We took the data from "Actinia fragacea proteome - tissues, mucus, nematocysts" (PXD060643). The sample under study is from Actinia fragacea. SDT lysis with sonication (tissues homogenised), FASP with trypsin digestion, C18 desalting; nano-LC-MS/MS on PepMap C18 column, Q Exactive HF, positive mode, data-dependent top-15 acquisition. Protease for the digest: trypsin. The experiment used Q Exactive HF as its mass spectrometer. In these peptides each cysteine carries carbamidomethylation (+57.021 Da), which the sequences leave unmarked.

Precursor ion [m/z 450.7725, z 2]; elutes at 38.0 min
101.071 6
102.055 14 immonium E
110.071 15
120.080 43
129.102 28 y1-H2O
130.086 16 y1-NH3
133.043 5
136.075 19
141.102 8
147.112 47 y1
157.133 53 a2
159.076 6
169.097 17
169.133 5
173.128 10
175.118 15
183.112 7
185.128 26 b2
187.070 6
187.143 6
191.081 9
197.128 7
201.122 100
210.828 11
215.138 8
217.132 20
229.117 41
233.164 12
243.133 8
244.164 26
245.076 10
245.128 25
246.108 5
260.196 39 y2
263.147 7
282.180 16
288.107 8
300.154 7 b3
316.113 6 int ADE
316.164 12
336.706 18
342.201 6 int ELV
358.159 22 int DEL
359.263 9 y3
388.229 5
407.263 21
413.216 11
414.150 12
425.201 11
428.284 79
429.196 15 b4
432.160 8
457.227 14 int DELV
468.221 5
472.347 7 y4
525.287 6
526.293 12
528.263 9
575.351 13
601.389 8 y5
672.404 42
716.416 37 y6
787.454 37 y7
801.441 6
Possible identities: {"LADELVLK": "near certain"}
Mass error: -2.6 ppm